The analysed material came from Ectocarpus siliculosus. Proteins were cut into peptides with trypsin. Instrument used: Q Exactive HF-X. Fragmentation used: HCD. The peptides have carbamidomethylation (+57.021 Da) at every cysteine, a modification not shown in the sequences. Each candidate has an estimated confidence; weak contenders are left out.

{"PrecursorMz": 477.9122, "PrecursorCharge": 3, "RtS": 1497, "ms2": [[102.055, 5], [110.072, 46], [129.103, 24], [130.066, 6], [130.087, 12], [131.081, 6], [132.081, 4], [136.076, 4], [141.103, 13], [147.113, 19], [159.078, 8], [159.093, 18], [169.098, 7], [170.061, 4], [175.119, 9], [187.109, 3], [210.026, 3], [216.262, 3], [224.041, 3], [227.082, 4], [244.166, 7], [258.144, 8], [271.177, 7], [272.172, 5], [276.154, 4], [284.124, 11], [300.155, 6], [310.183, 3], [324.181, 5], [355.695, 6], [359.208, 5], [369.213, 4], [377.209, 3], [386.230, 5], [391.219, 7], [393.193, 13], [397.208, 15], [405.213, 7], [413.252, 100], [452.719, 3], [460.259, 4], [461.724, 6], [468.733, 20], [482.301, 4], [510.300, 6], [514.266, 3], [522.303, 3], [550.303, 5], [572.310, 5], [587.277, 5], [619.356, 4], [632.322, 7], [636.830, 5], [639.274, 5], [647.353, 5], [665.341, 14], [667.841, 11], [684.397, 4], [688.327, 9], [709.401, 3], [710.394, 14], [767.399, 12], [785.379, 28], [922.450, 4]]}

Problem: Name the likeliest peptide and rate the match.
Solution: PADLLHPTSSHEK
Probability: 99%

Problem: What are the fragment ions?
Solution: 102.055 (Imm-E), 110.072 (Imm-H), 129.103 (y1-H2O), 130.066 (y2-NH3(2+)), 130.087 (y1-NH3), 141.103 (a2), 147.113 (y1), 169.098 (b2), 258.144 (y2-H2O), 276.154 (y2), 284.124 (b3), 300.155 (internal-ADL), 324.181 (b6(2+)), 369.213 (a4), 393.193 (y7(2+)), 397.208 (b4), 452.719 (y8-H2O(2+)), 461.724 (y8(2+)), 587.277 (y5), 619.356 (a6), 632.322 (y11(2+)), 639.274 (internal-PTSSHE), 647.353 (b6), 667.841 (y12(2+)), 688.327 (y6), 785.379 (y7)

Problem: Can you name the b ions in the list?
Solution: b2, b3, b4 and b6.